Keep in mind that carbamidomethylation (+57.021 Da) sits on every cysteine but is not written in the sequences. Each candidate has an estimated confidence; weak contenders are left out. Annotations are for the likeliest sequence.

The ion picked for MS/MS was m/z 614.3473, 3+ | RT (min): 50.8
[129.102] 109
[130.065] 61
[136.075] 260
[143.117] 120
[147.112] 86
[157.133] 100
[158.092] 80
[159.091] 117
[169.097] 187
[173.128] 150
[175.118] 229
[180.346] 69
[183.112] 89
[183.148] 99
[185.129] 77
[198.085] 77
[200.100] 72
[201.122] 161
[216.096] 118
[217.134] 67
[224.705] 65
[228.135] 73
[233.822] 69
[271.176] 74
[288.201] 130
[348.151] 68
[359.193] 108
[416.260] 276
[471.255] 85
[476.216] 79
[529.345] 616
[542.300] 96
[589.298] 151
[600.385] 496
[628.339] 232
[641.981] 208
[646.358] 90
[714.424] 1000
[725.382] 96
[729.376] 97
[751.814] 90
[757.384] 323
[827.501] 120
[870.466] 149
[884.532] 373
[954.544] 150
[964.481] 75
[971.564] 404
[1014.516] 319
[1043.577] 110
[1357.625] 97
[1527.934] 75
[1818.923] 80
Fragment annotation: 714.424 [y6], 529.345 [y4], 600.385 [y5], 971.564 [y9], 884.532 [y8], 757.384 [b7], 1014.516 [b10], 416.260 [y3], 136.075 [immonium Y], 175.118 [y1], 169.097 [b2], 201.122 [int. IS], 589.298 [int. PYSQI], 954.544 [y9-NH3], 173.128 [int. IS-CO], 870.466 [b8], 288.201 [y2], 827.501 [y7], 216.096 [int. SQ], 157.133 [int. AL-CO], 542.300 [b5], 183.112 [int. IS-H2O], 471.255 [int. PLPY], 158.092 [y1-NH3], 476.216 [int. PYSQ], 185.129 [int. AL], 198.085 [int. SQ-H2O], 271.176 [y2-NH3], 228.135 [int. LN]
Rank 1: APLPYSQISGLNALQLR - high, 99%
Mods: none | Mass error: -0.3 ppm | Matched intensity: 73% | Backbone bonds with an ion: 12 of 16 | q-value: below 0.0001 | Protein: Phosphatidylinositol glycan anchor biosynthesis class S (PIGS, A0A8C0TB26) | Position in protein: 44-60 | Measured neutral mass: 1840.020 Da | Order taken from the database: A1-P2, L3-Y5, S6-Q7

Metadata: Origin (species): Canis lupus lupus. Experimental condition: material: periodontal ligament stem cells. Cleaved with trypsin. Acquisition was done on Q Exactive.